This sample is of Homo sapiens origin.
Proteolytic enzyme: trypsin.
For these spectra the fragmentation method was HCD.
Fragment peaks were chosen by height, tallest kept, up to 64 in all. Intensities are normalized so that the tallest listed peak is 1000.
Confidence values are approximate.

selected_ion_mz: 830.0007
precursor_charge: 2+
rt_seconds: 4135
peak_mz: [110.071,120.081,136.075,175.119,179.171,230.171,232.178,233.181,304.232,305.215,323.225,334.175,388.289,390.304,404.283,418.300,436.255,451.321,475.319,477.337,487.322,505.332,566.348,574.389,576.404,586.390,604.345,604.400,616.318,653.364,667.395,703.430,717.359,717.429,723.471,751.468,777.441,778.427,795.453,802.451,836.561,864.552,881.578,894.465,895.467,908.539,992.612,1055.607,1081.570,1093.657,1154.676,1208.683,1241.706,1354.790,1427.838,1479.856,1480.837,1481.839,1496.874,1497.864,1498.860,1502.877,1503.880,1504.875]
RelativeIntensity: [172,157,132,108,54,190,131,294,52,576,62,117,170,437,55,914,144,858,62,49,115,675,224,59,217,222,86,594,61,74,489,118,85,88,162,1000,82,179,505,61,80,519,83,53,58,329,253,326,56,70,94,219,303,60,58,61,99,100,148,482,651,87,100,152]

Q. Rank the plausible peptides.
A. [TMTpro]-ISVFIQTDK[TMTpro]
Conf.: near certain

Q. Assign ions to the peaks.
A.
451.321: y_1
566.348: y_2
667.395: y_3
795.453: y_4
908.539: y_5
1055.607: y_6
1154.676: y_7
1241.706: y_8
418.300: b_1
505.332: b_2
604.400: b_3
751.468: b_4
864.552: b_5
992.612: b_6
1093.657: b_7
1208.683: b_8
777.441: y_4-18
778.427: y_4-17
487.322: b_2-18
586.390: b_3-18
390.304: a_1
477.337: a_2
576.404: a_3
723.471: a_4
836.561: a_5
334.175: int. SVF
120.081: immonium F
305.215: tag ion

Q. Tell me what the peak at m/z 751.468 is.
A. m/z 751.468 represents b_4, namely the first 4 residues (ISVF), charge 1+.

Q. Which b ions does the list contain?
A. b1, b2, b3, b4, b5, b6, b7 and b8.

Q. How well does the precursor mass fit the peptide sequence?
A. Error in ppm: -1.9 (calculated m/z 830.0023).